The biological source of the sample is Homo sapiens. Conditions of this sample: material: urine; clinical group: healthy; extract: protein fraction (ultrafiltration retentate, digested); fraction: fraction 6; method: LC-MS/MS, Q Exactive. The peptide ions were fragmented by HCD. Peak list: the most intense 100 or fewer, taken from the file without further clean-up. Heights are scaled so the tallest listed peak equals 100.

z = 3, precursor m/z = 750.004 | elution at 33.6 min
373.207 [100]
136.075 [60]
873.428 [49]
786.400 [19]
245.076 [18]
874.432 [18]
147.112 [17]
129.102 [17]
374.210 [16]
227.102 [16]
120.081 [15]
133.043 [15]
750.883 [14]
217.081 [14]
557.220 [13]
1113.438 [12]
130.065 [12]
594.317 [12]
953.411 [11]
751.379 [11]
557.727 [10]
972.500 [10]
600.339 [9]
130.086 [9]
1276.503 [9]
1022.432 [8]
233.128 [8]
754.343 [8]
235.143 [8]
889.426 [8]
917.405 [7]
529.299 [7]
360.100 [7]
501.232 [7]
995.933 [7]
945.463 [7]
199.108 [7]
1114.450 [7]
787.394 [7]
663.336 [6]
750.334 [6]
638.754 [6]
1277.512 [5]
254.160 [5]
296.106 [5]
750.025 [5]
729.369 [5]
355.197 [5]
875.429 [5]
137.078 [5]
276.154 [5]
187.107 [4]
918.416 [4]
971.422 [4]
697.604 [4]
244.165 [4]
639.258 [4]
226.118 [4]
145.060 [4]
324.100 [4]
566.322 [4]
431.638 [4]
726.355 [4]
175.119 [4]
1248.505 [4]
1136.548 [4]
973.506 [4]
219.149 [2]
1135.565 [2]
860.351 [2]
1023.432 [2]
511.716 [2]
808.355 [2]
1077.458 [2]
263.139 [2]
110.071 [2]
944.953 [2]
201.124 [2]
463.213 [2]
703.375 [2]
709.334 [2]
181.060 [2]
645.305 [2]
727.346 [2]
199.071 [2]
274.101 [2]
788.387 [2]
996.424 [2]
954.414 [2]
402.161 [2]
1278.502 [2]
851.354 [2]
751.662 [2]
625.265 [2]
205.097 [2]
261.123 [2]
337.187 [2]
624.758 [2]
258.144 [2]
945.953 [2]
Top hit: DEDPRGPWC[+57.0215]YVSGEAGVPEK, 99%
PTMs: carbamidomethylation on C9
Formula: C97H142N26O34S
Monoisotopic mass: 2246.9902 Da
Matched intensity: 72%
Backbone bonds with an ion: 13 of 19
Source protein: Phosphoinositide-3-kinase-interacting protein 1 (PIK3IP1, Q96FE7)
Neutral mass: 2246.990 Da
Order not shown by the fragments: D1-E2, P4-W8, G16-V17
Peak identities: 129.102 y1-H2O, 130.086 y1-NH3, 133.043 imm(C(cam)), 136.075 imm(Y), 137.078 imm(Y) isotope, 145.060 internal-SG, 147.112 y1, 187.107 y3++, 199.108 internal-PE-CO, 217.081 a2, 227.102 internal-PE, 235.143 internal-YV-CO, 245.076 b2, 254.160 internal-PR, 258.144 y2-H2O, 263.139 internal-YV, 274.101 internal-SGE, 276.154 y2, 296.106 internal-C[+57.0215]Y-CO, 324.100 internal-C[+57.0215]Y, 355.197 y3-H2O, 360.100 b3, 373.207 y3, 374.210 y3 isotope, 529.299 y5, 557.220 b9++, 557.727 b9++ isotope, 594.317 internal-PRGPW, 600.339 y6, 638.754 b10++, 639.258 b10++ isotope, 729.369 y7, 754.343 internal-PRGPWC[+57.0215], 786.400 y8, 851.354 b15-H2O++, 860.351 b15++, 873.428 y9, 874.432 y9 isotope, 875.429 y9 2nd isotope, 944.953 y17++, 953.411 b8, 954.414 b8 isotope, 972.500 y10, 973.506 y10 isotope, 1113.438 b9, 1114.450 b9 isotope, 1135.565 y11, 1248.505 a10, 1276.503 b10, 1277.512 b10 isotope